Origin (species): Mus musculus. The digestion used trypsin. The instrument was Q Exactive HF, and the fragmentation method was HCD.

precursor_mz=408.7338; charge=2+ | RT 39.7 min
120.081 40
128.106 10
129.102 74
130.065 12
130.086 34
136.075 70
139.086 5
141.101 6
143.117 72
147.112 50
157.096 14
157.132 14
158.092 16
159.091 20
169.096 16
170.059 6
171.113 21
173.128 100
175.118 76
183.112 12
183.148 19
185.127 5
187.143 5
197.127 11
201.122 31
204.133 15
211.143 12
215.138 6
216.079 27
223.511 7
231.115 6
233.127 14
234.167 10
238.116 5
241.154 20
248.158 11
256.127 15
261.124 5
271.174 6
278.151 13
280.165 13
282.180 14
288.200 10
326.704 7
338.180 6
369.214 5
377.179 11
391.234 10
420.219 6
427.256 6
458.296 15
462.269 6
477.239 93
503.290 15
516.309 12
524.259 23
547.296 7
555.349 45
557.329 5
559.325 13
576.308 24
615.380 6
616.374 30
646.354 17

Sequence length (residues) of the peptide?
8 residues long.

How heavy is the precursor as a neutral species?
815.453 Da, where the mass equals 2 times (m/z − 1.00728).

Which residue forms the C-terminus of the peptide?
Lysine, i.e. K.

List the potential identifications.
GLSPALMK
Reliability: 99%

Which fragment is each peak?
129.102 y1-H2O | 143.117 a2 | 147.112 y1 | 130.086 y1-NH3 | 171.113 b2 | 646.354 y6 | 559.325 y5 | 280.165 y5++ | 278.151 y2 | 391.234 y3 | 462.269 y4 | 261.124 y2-NH3

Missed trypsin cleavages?
It has none.

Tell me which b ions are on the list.
b2.

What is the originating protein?
Sulfotransferase (Sult5a1, Q91X36), residues 108 to 115.